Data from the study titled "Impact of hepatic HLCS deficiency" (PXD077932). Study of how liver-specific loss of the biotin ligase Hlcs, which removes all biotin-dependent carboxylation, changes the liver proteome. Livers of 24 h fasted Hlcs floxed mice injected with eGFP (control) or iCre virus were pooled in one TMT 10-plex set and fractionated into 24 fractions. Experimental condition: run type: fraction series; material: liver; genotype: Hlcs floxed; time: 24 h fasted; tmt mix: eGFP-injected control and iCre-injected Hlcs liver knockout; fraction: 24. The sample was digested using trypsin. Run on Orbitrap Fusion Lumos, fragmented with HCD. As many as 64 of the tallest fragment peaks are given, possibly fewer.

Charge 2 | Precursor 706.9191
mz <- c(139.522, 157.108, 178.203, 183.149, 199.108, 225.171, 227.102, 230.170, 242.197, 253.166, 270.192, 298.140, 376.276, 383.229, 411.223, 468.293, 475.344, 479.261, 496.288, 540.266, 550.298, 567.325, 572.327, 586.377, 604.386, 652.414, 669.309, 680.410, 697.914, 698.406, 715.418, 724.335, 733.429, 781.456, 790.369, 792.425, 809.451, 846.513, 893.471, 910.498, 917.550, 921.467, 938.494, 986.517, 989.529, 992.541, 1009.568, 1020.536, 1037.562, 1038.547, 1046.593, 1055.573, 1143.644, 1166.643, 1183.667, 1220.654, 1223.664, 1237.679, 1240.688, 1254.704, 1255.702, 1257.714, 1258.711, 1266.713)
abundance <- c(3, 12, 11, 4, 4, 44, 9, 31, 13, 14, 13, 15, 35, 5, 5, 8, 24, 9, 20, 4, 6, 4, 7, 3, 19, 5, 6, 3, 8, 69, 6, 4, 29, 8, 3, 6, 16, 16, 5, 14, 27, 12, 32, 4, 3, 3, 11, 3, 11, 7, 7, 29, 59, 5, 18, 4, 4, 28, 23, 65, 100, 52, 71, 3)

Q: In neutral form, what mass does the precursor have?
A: Neutral mass: 1411.824 Da; formula: (m/z − 1.00728) × 2.

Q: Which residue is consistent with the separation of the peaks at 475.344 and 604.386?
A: It works out to 129.042, which fits glutamate (E) (residue mass 129.043).

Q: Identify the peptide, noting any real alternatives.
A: RLPEAIEEVK[+229.1629]
Probability correct: 99%
Other candidates: none

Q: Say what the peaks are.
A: 698.406: precursor-17^2 | 1143.644: y8 | 376.276: y1 | 938.494: b8 | 230.170: tag ion | 733.429: y4 | 917.550: y6 | 475.344: y2 | 496.288: b4 | 604.386: y3 | 846.513: y5 | 809.451: b7 | 298.140: internal-PEA | 910.498: a8 | 253.166: b2-17 | 270.192: b2 | 242.197: a2 | 921.467: b8-17 | 1009.568: a9 | 1037.562: b9 | 227.102: internal-PE | 479.261: b4-17 | 468.293: a4 | 781.456: a7 | 697.914: precursor-18^2 | 572.327: y8^2 | 1046.593: y7 | 669.309: internal-PEAIEE | 550.298: b5-17 | 792.425: b7-17 | 715.418: y4-18 | 411.223: internal-LPEA | 652.414: a6 | 540.266: internal-PEAIE | 567.325: b5 | 199.108: internal-PE-28 | 1020.536: b9-17 | 680.410: b6 | 586.377: y3-18